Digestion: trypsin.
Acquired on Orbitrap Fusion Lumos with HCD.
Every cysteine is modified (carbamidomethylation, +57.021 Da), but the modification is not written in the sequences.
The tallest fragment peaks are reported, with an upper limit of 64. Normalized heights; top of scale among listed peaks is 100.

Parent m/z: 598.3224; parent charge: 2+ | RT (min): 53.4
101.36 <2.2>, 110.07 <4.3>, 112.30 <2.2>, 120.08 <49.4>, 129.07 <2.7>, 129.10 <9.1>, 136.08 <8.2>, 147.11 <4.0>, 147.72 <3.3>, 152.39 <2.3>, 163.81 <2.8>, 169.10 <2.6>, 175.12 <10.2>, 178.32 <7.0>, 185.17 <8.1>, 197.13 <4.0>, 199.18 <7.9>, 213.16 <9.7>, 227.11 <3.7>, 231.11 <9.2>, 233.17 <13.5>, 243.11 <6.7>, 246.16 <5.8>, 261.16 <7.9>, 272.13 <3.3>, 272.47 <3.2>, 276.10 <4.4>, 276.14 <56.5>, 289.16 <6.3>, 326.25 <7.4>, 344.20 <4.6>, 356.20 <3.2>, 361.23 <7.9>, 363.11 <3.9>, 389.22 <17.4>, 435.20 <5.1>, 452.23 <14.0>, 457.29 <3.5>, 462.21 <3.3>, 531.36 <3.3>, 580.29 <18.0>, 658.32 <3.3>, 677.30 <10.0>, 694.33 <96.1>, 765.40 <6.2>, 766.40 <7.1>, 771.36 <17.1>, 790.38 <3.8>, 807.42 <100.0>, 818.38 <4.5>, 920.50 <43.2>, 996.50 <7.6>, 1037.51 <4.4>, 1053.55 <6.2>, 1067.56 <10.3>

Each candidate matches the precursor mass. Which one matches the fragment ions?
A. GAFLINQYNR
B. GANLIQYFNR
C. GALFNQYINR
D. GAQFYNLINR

(A)
b and y ions matched to peaks: 11 for A, 6 for B, 6 for C and 4 for D.

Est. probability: 0.99
Peak annotations: 175.12 = y1 | 289.16 = y2 | 452.23 = y3 | 580.29 = y4 | 694.33 = y5 | 807.42 = y6 | 920.50 = y7 | 1067.56 = y8 | 129.07 = b2 | 276.14 = b3 | 389.22 = b4 | 272.13 = y2-NH3 | 435.20 = y3-NH3 | 677.30 = y5-NH3 | 790.38 = y6-NH3 | 361.23 = a4 | 233.17 = int FL-CO | 243.11 = int NQ | 261.16 = int FL | 356.20 = int INQ | 120.08 = immonium F | 136.08 = immonium Y